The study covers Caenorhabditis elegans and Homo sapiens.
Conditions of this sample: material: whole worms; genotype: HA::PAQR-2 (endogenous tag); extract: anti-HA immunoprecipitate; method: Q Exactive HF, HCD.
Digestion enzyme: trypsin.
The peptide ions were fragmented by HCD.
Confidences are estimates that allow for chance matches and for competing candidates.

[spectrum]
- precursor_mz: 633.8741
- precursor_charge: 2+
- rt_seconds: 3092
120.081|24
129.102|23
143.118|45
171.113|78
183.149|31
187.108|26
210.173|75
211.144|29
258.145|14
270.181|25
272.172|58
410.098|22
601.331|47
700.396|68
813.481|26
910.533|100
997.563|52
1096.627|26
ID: VAVSPIVTVEPR
Match probability: 99%
Other contenders: none in contention
Molecular formula: C57H99N15O17
Monoisotopic mass: 1265.7343 Da
Matched intensity: 81%
Bond coverage: 7 of 11
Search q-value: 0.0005
Protein match: AO13 ankyrin (unc-44, Q17343)
Location: 1223-1234
Species: Caenorhabditis elegans
Neutral mass: 1265.734 Da
Residues whose order the peaks leave open: V1-A2, T8-E10, P11-R12
Ions assigned: y2 +PR = 272.172; y5 +TVE = 601.331; y6 +V = 700.396; y7 +I = 813.481; y8 +P = 910.533; y9 +S = 997.563; y10 +V = 1096.627; b2 +VA = 171.113; b3 +V = 270.181; a2 = 143.118; int PI-CO = 183.149; int VS = 187.108; int PI = 211.144; int AVS = 258.145